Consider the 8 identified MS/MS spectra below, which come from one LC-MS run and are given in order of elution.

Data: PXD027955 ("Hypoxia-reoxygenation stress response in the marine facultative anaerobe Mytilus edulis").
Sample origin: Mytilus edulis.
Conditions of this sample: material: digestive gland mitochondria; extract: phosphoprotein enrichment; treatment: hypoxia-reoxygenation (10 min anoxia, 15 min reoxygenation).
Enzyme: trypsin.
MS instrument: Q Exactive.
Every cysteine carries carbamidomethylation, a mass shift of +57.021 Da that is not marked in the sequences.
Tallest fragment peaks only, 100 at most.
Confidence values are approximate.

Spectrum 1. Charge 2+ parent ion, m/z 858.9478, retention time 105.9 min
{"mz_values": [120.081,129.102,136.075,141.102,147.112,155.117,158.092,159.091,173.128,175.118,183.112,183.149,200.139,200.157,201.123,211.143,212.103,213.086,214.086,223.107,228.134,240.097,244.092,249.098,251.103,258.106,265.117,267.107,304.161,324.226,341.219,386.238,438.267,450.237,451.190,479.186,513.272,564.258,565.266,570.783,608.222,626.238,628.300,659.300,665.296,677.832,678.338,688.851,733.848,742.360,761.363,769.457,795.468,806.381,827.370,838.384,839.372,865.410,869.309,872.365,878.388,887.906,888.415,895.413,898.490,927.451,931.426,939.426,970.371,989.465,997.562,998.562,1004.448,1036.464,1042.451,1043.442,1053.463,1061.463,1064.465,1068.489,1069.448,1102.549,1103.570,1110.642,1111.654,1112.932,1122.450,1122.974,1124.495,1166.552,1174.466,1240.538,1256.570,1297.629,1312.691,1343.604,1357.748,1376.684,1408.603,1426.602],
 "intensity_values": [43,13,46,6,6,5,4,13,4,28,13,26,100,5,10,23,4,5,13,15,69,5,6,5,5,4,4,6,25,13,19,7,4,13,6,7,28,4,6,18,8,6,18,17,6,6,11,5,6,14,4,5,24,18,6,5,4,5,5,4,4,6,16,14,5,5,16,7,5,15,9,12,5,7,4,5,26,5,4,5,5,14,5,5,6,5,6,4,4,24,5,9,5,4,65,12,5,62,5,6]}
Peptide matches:
1. NIIPIINTCIDGM[Oxidation]VK - 0.90
Chemical formula: C74H129N19O23S2
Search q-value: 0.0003
Protein's organism: Mytilus edulis
Residues the ladder does not order: N1-I2, G12-V14
What each peak is: 200.139 a2, 228.134 b2, 1312.691 y12-CH4SO, 1376.684 y12, 1053.463 y9, 1166.552 y10, 341.219 b3, 989.465 y9-CH4SO, 1102.549 y10-CH4SO, 129.102 y1-H2O, 450.237 y4, 324.226 internal IIP, 678.338 y6, 386.238 y4-CH4SO, 939.426 y8, 565.266 y5, 147.112 y1, 688.851 y12++, 838.384 y7, 438.267 b4

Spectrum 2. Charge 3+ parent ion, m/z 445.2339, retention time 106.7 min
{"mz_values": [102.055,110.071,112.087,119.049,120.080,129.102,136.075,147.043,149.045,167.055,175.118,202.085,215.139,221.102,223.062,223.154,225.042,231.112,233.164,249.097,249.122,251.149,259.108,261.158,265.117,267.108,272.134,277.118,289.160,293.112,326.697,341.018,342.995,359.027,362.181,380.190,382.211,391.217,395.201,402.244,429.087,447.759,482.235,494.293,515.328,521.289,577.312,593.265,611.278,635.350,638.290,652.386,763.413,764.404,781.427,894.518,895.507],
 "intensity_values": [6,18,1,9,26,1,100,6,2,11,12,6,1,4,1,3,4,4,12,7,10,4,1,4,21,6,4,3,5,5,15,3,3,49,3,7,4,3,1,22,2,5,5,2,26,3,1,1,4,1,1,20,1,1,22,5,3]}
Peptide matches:
1. YEFLEHLLNR - 0.99
Chemical formula: C62H92N16O17
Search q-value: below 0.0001
Residues the ladder does not order: Y1-E2
What each peak is: 136.075 Imm-Y, 515.328 y4, 120.080 Imm-F, 781.427 y6, 402.244 y3, 265.117 a2, 652.386 y5, 110.071 Imm-H, 326.697 y5++, 233.164 internal FL-CO, 175.118 y1, 249.122 internal EF-CO, 249.097 internal EH-H2O, 380.190 internal LEH, 102.055 Imm-E, 267.108 internal EH, 289.160 y2, 293.112 b2, 447.759 y7++, 894.518 y7, 251.149 internal HL, 272.134 y2-NH3, 261.158 internal FL, 382.211 y6-H2O++, 391.217 y6++, 277.118 internal EF, 521.289 y8++, 362.181 internal LEH-H2O, 223.154 internal HL-CO, 763.413 y6-H2O, 259.108 internal EF-H2O, 112.087 Imm-R-NH3, 764.404 y6-NH3

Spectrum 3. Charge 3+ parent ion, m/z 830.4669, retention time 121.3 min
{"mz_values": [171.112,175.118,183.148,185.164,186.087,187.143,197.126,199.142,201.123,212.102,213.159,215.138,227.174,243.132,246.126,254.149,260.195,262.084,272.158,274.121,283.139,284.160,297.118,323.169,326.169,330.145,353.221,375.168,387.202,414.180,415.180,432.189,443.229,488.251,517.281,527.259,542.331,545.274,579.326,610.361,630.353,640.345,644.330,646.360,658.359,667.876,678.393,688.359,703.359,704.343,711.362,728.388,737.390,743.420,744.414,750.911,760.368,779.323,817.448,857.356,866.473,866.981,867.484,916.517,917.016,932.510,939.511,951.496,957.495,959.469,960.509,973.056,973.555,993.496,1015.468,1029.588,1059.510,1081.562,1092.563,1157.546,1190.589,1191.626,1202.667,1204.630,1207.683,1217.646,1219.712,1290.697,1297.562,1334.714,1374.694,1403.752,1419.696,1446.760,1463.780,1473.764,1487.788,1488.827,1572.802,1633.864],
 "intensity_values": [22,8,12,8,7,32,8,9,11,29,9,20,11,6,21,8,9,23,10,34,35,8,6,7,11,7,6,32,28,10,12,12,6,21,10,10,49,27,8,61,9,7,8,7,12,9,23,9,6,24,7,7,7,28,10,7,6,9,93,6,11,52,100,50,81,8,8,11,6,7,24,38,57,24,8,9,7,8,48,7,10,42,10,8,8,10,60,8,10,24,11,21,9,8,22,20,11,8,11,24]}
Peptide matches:
1. GLTCLLVVGIEDPVRPEVPNAIK - 0.99
Chemical formula: C111H189N29O33S
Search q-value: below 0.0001
Protein's organism: Mytilus edulis
Residues the ladder does not order: G1-L2, G9-I10, P13-R15, P16-V18, P19-A21, I22-K23
What each peak is: 867.484 y8, 817.448 y15++, 917.016 y17++ iso1, 610.361 y11++, 1219.712 y11, 973.555 y18++ iso1, 866.981 y16++, 916.517 y17++, 542.331 y5, 973.056 y18++, 283.139 internal PNA, 375.168 internal LTC, 387.202 internal CLL, 545.274 b5, 1633.864 y15, 678.393 internal PVRPEV, 1463.780 y13, 171.112 b2, 488.251 internal LTCL, 432.189 b4, 415.180 internal GIED, 658.359 b6, 326.169 internal PEV, 272.158 b3, 517.281 a5, 414.180 b4-H2O, 527.259 b5-H2O, 1202.667 y11-NH3, 260.195 y2, 667.876 y12++, 1029.588 y19++, 1207.683 y22-H2O++, 254.149 b3-H2O, 579.326 internal PVRPE, 1446.760 y13-NH3, 640.345 b6-H2O

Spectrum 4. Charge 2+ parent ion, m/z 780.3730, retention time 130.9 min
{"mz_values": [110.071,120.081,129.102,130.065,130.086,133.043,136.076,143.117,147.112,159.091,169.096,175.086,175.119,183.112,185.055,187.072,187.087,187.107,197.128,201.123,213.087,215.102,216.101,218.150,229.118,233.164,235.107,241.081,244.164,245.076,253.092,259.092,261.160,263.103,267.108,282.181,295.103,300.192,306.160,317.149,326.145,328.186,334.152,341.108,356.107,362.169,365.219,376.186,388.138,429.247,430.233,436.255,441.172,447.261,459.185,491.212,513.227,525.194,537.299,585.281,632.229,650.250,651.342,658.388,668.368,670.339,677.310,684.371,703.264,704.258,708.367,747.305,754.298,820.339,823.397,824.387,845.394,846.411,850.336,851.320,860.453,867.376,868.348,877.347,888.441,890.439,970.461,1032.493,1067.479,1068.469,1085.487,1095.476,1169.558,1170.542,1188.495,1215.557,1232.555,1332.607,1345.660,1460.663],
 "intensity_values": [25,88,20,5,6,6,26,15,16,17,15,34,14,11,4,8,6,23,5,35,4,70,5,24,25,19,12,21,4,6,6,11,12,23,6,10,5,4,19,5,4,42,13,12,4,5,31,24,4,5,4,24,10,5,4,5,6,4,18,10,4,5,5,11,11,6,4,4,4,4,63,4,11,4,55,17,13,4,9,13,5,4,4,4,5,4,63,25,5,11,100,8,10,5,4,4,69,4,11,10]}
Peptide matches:
1. VDLFDFDGNTAFAK - 0.99
Chemical formula: C72H102N16O23
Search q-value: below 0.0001
Protein's organism: Mytilus edulis
Residues the ladder does not order: none
What each peak is: 1085.487 y10, 120.081 Imm-F, 215.102 b2, 1232.555 y11, 970.461 y9, 708.367 y7, 823.397 y8, 328.186 b3, 201.123 y2-NH3, 365.219 y3, 229.118 internal DL, 436.255 y4, 376.186 internal DLF, 218.150 y2, 263.103 internal FD, 187.107 a2, 129.102 y1-H2O, 233.164 internal LF-CO, 537.299 y5, 147.112 y1, 235.107 internal FD-CO, 261.160 internal LF, 1068.469 y10-NH3, 1460.663 y13, 130.086 y1-NH3, 491.212 internal DLFD, 651.342 y6, 1067.479 y10-H2O, 300.192 a3, 525.194 internal FDFD

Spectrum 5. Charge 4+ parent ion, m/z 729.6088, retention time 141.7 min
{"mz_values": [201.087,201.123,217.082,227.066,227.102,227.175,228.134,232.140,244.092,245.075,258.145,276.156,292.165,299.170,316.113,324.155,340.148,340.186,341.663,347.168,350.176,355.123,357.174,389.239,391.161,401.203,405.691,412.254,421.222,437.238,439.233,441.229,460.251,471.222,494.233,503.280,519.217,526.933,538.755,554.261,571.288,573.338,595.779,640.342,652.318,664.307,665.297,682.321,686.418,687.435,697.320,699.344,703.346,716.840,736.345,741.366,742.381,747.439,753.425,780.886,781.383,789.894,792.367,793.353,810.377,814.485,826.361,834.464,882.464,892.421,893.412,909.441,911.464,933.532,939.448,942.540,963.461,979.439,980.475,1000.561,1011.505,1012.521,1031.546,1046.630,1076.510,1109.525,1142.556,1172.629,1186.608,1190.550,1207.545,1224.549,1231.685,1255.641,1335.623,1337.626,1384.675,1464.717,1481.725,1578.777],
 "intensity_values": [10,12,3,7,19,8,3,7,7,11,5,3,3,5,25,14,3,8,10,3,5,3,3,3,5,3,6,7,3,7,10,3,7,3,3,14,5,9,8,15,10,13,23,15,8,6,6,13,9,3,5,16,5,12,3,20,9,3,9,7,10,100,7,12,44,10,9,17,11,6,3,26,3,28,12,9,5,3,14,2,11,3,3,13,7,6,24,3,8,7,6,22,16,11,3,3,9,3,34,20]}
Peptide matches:
1. KYFDQQVAEDLPPEIMEELHNLEK - 0.99
Chemical formula: C130H199N31O43S
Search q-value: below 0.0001
Protein's organism: Mytilus edulis
Residues the ladder does not order: K1-Y2, E23-K24
What each peak is: 789.894 y13++, 810.377 b6, 1481.725 y12, 909.441 b7, 316.113 internal AED, 1142.556 y9, 1224.549 b10, 741.366 y12++, 1578.777 y13, 227.102 internal PE, 554.261 b4, 640.342 y5, 980.475 b8, 503.280 y4, 324.155 internal PPE, 682.321 b5, 793.353 b6-NH3, 1011.505 y8, 882.464 y7, 245.075 internal ED, 1255.641 y10, 341.663 b5++, 439.233 b3, 781.383 y13-NH3++, 201.087 internal AE, 526.933 y13+++, 1384.675 y11, 753.425 y6, 340.186 internal PEI, 437.238 internal LPPE, 244.092 internal DQ, 227.066 internal ED-H2O, 780.886 y13-H2O++, 792.367 b6-H2O, 892.421 b7-NH3, 405.691 b6++, 1109.525 b9, 665.297 b5-NH3, 664.307 b5-H2O, 299.170 internal QVA, 697.320 internal PPEIME, 963.461 b8-NH3, 519.217 internal FDQQ, 258.145 y2-H2O, 391.161 internal FDQ, 276.156 y2, 292.165 b2, 357.174 internal NLE, 217.082 internal ED-CO, 1337.626 b11, 1464.717 y12-NH3, 228.134 internal QV, 389.239 y3, 494.233 internal ELHN, 471.222 internal DQQV, 421.222 b3-H2O

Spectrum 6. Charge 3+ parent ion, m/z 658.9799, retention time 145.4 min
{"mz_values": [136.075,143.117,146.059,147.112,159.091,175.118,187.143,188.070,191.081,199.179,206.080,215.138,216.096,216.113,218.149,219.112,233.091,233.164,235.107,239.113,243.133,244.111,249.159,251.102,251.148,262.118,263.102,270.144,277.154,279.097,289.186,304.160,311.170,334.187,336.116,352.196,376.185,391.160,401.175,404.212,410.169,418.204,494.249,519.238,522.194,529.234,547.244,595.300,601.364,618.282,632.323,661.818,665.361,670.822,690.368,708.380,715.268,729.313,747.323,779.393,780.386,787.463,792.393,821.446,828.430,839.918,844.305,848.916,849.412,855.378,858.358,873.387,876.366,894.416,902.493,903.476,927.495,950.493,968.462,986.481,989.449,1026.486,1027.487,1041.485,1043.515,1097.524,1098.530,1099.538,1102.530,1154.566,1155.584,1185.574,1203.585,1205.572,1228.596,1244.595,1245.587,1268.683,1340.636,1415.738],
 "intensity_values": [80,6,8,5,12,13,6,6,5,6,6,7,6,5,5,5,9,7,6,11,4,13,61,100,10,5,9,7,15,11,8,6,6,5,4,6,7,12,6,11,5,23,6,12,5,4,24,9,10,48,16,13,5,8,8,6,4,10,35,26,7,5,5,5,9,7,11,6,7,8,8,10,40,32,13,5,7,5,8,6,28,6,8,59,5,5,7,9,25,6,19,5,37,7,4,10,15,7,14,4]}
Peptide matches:
1. DYGWIHTLLEEAENER - 0.99
Chemical formula: C87H127N23O30
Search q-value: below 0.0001
Residues the ladder does not order: D1-Y2
What each peak is: 251.102 a2, 136.075 Imm-Y, 618.282 y5, 876.366 y7, 1203.585 y10, 747.323 y6, 989.449 y8, 1102.530 y9, 547.244 y4, 418.204 y3, 1340.636 y11, 175.118 y1, 661.818 y11-H2O++, 159.091 Imm-W, 279.097 b2, 239.113 internal HT, 251.148 internal IH, 873.387 b7, 729.313 y6-H2O, 670.822 y11++, 858.358 y7-H2O, 855.378 b7-H2O, 968.462 b8-H2O, 839.918 y14-H2O++, 215.138 internal TL, 849.412 y14++ iso1, 986.481 b8, 352.196 internal IHT, 494.249 internal GWIH, 304.160 y2, 401.175 y3-NH3, 848.916 y14++, 187.143 internal TL-CO, 1185.574 y10-H2O, 334.187 internal IHT-H2O, 522.194 b4, 336.116 b3, 1228.596 b10, 529.234 y4-H2O, 243.133 internal LE

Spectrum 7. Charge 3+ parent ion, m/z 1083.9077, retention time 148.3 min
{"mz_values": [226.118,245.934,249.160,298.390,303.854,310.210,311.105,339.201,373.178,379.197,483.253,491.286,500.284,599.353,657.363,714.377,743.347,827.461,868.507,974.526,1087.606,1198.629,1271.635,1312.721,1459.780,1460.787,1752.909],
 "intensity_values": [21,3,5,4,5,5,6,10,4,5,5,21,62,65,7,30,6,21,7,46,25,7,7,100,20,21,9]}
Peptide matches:
1. DKEIGILVNNVGVM[Oxidation]YEFPQLFLDVPVER - 0.90
Chemical formula: C149H233N35O44S
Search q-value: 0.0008
Protein's organism: Mytilus edulis
Residues the ladder does not order: D1-E3, I4-V8, N9-E16, P18-Q19, P25-R28
What each peak is: 1312.721 y11, 599.353 y5, 500.284 y4, 974.526 y8, 714.377 y6, 1087.606 y9, 226.118 b2-H2O, 827.461 y7, 1460.787 y12 iso1, 1459.780 y12, 339.201 internal PQL, 1198.629 y10-NH3, 868.507 b8, 311.105 internal M[Oxidation]Y, 483.253 y4-NH3, 373.178 b3

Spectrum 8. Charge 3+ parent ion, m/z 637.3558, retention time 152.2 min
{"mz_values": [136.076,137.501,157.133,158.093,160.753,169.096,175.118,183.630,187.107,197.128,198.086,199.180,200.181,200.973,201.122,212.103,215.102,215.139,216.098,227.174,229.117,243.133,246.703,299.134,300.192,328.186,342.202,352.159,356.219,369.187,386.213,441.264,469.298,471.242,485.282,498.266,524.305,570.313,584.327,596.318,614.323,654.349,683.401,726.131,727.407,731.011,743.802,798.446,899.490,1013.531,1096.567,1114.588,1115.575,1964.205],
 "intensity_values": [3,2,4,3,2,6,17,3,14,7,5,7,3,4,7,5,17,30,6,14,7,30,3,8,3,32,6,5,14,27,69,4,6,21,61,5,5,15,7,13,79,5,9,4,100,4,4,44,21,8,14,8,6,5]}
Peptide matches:
1. VDLLEILTNTALEVPNR - 0.99
Chemical formula: C84H144N22O28
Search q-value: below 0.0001
Protein's organism: Mytilus edulis
Residues the ladder does not order: V1-D2, L4-E5, P15-N16
What each peak is: 727.407 y6, 614.323 y5, 386.213 y3, 485.282 y4, 798.446 y7, 328.186 b3, 215.139 internal LT, 243.133 internal LE, 369.187 y3-NH3, 471.242 internal DLLE, 899.490 y8, 215.102 b2, 175.118 y1, 570.313 b5, 1096.567 y10-H2O, 187.107 a2, 227.174 internal LL, 356.219 internal LLE, 596.318 y5-H2O, 683.401 b6, 1013.531 y9, 1114.588 y10, 229.117 internal DL, 197.128 internal VP, 199.180 internal LL-CO, 201.122 internal DL-CO, 469.298 internal LLEI, 342.202 internal DLL, 216.098 internal TN, 198.086 internal TN-H2O, 498.266 y9-H2O++, 212.103 internal PN, 300.192 a3, 158.093 y1-NH3